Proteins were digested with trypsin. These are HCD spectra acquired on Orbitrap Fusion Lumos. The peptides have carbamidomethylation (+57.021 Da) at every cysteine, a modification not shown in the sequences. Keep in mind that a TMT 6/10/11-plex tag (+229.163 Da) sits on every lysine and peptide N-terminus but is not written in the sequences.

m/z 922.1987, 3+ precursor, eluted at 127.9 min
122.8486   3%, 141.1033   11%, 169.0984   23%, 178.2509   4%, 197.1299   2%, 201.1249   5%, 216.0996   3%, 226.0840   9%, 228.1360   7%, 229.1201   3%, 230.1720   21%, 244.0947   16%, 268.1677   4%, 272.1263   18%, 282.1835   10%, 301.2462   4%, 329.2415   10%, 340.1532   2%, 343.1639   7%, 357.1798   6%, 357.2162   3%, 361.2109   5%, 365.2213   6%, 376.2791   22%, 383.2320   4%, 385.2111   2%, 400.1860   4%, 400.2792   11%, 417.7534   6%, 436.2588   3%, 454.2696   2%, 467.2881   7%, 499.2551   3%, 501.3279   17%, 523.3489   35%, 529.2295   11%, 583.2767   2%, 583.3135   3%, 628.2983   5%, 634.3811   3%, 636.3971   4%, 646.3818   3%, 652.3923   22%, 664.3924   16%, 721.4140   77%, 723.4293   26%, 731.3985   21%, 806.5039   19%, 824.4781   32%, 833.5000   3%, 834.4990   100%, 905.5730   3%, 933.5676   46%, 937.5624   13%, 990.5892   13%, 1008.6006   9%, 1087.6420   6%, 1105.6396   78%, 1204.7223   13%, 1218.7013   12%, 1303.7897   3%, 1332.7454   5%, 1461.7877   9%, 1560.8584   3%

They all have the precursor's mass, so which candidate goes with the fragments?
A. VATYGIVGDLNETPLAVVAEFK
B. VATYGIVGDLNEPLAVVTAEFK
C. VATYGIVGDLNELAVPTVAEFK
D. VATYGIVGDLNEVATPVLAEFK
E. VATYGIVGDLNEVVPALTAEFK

E, namely VATYGIVGDLNEVVPALTAEFK.

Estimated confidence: 99%
Peak labels: 141.1033 is int. PA-CO, 169.0984 is int. PA, 197.1299 is int. VP, 201.1249 is int. DL-CO, 216.0996 is int. NE-CO, 226.0840 is int. NE-H2O, 228.1360 is int. LN, 229.1201 is int. DL, 230.1720 is intact tag, 244.0947 is int. NE, 268.1677 is int. VPA, 272.1263 is int. VGD, 282.1835 is int. PAL, 301.2462 is a1, 329.2415 is b1, 343.1639 is int. DLN, 357.1798 is int. LNE, 357.2162 is int. ALTA, 376.2791 is y1, 383.2320 is int. PALT, 385.2111 is int. IVGD, 400.1860 is int. GDLN, 400.2792 is b2, 454.2696 is int. PALTA, 501.3279 is b3, 523.3489 is y2, 583.3135 is int. PALTAE, 634.3811 is y3-H2O, 636.3971 is a4, 646.3818 is b4-H2O, 652.3923 is y3, 664.3924 is b4, 721.4140 is b5, 723.4293 is y4, 806.5039 is a6, 824.4781 is y5, 834.4990 is b6, 905.5730 is a7, 933.5676 is b7, 937.5624 is y6, 990.5892 is b8, 1008.6006 is y7, 1087.6420 is y8-H2O, 1204.7223 is y9, 1218.7013 is b10, 1303.7897 is y10, 1332.7454 is b11, 1461.7877 is b12, 1560.8584 is b13